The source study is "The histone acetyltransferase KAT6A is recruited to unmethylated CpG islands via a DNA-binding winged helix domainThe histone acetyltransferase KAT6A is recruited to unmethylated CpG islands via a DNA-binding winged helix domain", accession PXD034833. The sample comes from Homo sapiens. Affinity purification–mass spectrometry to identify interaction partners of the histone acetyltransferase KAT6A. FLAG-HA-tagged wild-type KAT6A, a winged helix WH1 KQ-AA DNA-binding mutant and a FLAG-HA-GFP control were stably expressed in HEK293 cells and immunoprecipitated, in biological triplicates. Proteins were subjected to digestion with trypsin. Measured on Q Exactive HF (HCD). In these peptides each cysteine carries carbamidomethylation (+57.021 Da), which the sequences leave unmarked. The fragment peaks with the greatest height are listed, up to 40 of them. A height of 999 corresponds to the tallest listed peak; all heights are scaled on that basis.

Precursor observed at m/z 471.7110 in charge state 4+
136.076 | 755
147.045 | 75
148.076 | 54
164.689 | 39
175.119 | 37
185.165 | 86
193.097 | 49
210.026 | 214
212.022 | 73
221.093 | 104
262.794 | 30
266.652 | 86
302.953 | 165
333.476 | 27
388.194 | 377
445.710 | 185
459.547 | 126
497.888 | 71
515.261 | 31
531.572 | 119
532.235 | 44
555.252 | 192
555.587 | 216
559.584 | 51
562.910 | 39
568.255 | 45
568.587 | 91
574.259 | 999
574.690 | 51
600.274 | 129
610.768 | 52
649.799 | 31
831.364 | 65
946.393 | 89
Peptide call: YGATDRSQDDGGENRSR, very high
Elemental formula: C72H114N28O32; Calculated monoisotopic mass: 1882.8154 Da; Error: -0.3 ppm; Explained intensity: 70%; Bonds covered: 10 of 16; Order not shown by the fragments: S7-D9, G11-E13, N14-S16
Fragment assignments:
y(1)	175.119
y(4)^2	266.652
y(7)^2	388.194
y(8)^2	445.710
y(11)^2	610.768
y(12)^3	459.547
y(13)^3	497.888
y(14)^3	531.572
y(15)^3	555.252
y(16)^3	574.259
b(2)	221.093
a(2)	193.097
imm(Y)	136.076
y(15)^3 M+1	555.587